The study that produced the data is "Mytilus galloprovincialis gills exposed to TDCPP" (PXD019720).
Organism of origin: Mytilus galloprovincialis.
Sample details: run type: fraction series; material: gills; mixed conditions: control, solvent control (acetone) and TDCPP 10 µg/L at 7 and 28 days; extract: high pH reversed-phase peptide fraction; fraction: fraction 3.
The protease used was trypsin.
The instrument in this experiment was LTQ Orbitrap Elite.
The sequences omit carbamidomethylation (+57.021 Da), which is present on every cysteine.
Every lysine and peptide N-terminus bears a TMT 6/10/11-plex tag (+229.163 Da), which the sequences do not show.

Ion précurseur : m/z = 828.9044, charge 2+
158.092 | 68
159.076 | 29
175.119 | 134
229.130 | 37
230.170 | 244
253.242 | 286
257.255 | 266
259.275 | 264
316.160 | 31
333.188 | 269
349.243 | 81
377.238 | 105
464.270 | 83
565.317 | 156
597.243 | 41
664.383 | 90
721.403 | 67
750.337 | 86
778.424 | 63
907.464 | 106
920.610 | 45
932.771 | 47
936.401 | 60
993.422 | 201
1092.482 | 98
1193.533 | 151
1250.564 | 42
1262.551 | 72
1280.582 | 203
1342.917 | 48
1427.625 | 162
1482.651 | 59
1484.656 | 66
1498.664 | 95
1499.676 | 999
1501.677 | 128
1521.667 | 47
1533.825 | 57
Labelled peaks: y1 (175.119); y3 (333.188); y8 (750.337); y10 (936.401); y11 (993.422); y12 (1092.482); y13 (1193.533); y14 (1280.582); b1 (377.238); b2 (464.270); b3 (565.317); b4 (664.383); b5 (721.403); b6 (778.424); b7 (907.464); y1-NH3 (158.092); y2-NH3 (229.130); y3-NH3 (316.160); y14-H2O (1262.551); a1 (349.243); int. SA (159.076); whole tag (230.170)
Sequence: FSTVGGESGSADSAR (prob. 99%)
Modifications: only the fixed ones
Mass error: -0.7 ppm
Explained intensity: 48%
Order not fixed by the main ion series: S8-D12, S13-A14